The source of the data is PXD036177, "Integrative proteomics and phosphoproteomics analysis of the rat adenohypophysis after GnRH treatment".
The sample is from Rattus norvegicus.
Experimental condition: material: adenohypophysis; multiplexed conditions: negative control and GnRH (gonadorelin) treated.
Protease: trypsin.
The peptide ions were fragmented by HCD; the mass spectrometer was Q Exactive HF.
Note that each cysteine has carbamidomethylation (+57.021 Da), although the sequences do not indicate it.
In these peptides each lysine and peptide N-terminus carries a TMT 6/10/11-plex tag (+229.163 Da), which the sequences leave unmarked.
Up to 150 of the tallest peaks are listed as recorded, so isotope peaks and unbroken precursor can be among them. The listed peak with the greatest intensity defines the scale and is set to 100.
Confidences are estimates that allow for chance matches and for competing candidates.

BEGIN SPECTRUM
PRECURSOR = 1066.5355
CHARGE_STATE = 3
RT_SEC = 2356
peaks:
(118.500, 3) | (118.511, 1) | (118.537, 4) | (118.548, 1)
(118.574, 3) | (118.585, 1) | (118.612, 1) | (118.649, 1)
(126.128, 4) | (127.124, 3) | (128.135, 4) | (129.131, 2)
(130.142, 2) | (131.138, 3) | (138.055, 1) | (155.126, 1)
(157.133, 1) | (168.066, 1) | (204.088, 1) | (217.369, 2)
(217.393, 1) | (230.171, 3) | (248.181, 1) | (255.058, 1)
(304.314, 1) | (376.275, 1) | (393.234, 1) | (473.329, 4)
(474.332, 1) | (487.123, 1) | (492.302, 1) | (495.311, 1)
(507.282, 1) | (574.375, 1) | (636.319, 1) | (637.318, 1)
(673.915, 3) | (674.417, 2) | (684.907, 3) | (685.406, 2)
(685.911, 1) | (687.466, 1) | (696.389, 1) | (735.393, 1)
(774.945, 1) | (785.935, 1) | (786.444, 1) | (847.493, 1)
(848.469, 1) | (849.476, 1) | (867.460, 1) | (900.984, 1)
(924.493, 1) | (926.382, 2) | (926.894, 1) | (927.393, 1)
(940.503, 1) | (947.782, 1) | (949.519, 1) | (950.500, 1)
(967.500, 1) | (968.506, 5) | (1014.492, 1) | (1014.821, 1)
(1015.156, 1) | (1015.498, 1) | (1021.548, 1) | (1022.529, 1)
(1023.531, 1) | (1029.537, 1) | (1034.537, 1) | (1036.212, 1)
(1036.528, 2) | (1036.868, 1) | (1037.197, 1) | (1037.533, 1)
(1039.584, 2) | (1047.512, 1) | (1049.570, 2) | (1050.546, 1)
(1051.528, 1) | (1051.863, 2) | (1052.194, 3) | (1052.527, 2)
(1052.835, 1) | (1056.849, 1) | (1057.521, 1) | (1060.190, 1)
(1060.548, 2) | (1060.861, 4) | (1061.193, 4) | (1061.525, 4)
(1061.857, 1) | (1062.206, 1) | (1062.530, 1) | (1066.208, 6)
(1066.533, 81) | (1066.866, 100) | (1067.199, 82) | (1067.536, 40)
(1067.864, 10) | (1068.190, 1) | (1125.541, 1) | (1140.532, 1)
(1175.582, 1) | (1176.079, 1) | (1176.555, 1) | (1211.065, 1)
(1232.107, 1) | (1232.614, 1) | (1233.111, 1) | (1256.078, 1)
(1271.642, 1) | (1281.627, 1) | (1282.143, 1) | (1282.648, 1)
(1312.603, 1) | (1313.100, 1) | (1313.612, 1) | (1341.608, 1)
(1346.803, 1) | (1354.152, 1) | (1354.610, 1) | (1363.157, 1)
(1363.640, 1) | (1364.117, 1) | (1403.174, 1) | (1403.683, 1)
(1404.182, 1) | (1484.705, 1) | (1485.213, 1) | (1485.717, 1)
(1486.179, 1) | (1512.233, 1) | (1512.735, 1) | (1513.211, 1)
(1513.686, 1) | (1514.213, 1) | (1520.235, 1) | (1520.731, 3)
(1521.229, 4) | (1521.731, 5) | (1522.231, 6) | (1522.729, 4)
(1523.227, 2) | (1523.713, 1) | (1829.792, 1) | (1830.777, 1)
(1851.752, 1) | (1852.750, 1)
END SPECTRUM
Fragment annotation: 376.275: y1 +K | 473.329: y2 +P | 574.375: y3 +T | 687.466: y4 +L | 847.493: y5 +C | 1346.803: y8 +KAA | 673.915: y8(2+) | 785.935: y10(2+) +SD[Cation:Na] | 900.984: y12(2+) +TE | 1175.582: y16(2+) | 1232.107: y17(2+) +L | 1281.627: y18(2+) +V | 1403.174: y20(2+) +NE | 393.234: b1 +Y | 507.282: b2 +N | 636.319: b3 +E | 735.393: b4 +V | 848.469: b5 +L | 949.519: b6 +T | 1851.752: b13 | 1140.532: b15(2+) +KA | 1256.078: b17(2+) +AC | 1312.603: b18(2+) +L | 1363.157: b19(2+) +T | 1354.152: b19-H2O(2+) | 1354.610: b19-NH3(2+) | 1060.548: p-H2O(3+) | 1060.861: p-NH3(3+) | 1066.533: p(3+) | 230.171: tag ion | 126.128: tag reporter | 127.124: tag reporter | 128.135: tag reporter | 129.131: tag reporter | 130.142: tag reporter | 131.138: tag reporter | 474.332: y2+i | 637.318: b3+i | 674.417: y8(2+)+i | 849.476: b5+i | 1061.193: p-NH3(3+)+i | 1061.525: p-NH3(3+)+2i | 1061.857: p-NH3(3+)+3i | 1066.866: p(3+)+i | 1067.199: p(3+)+2i | 1067.536: p(3+)+3i | 1176.079: y16(2+)+i | 1232.614: y17(2+)+i | 1233.111: y17(2+)+2i | 1313.100: b18(2+)+i | 1313.612: b18(2+)+2i | 1403.683: y20(2+)+i | 1404.182: y20(2+)+2i | 1852.750: b13+i
Proposed peptides:
1) YNEVLTQCCTESDKAACLTPK + a sodium ion in place of a proton (+21.982 Da) (site open) [strong]
Protein: Albumin (Alb, P02770)
Measured neutral mass: 3196.585 Da